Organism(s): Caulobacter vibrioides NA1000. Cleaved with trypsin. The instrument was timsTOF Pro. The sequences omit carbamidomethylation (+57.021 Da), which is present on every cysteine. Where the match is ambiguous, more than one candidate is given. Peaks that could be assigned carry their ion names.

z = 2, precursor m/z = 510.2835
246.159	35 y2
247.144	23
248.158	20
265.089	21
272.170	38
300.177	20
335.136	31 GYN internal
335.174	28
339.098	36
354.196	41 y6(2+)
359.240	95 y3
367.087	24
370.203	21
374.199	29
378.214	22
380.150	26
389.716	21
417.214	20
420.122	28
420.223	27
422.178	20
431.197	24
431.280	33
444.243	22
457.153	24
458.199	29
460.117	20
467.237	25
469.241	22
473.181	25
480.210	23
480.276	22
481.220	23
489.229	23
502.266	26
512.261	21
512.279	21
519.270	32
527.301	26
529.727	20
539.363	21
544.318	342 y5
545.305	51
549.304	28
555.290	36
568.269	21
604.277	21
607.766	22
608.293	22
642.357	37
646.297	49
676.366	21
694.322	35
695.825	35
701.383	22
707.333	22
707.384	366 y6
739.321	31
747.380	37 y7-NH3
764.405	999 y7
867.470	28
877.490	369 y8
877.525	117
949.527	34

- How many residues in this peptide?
  10 amino acid residues.

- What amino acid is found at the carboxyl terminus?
  Arginine [R].

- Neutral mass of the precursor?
  Using (m/z − 1.00728) × 2, the mass is 1018.552 Da.

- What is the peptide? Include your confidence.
  AALGYNALAR [confident]

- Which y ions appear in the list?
  y2, y3, y5, y6, y7 and y8.

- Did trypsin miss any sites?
  It has none.